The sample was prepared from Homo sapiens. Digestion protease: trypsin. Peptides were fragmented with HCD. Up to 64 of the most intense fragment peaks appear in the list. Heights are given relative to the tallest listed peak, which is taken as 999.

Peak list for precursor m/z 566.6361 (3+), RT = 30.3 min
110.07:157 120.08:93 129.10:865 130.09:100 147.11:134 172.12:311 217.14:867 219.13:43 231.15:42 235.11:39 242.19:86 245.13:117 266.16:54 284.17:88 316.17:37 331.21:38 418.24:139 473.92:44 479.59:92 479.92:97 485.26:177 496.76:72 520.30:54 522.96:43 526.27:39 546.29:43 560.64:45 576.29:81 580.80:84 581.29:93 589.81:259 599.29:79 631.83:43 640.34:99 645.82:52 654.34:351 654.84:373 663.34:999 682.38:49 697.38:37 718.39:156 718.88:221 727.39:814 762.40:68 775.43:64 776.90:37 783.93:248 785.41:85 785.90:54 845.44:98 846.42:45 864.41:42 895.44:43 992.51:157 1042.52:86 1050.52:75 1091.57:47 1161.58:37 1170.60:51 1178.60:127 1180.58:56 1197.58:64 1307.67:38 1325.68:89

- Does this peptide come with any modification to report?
  Nope.

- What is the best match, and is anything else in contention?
  MLKFSVFYRNQHK
Confidence: 99%

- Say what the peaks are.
  y_1 = 147.11, y_2 = 284.17, y_4 = 526.27, y_5 = 682.38, y_6 = 845.44, y_7 = 992.51, y_7++ = 496.76, y_8 = 1091.57, y_8++ = 546.29, y_9 = 1178.60, y_9++ = 589.81, y_10 = 1325.68, y_10++ = 663.34, y_11++ = 727.39, y_11+++ = 485.26, y_12++ = 783.93, y_12+++ = 522.96, b_2 = 245.13, b_4 = 520.30, y_1-H2O = 129.10, y_1-NH3 = 130.09, y_2-H2O = 266.16, y_9-NH3 = 1161.58, y_9-H2O++ = 580.80, y_9-NH3++ = 581.29, y_10-H2O = 1307.67, y_10-H2O++ = 654.34, y_11-H2O++ = 718.39, y_11-NH3++ = 718.88, a_2 = 217.14, parent-H2O+++ = 560.64, internal FS = 235.11, internal LK = 242.19, imm H = 110.07, imm F = 120.08, y_10-H2O++ isotope = 654.84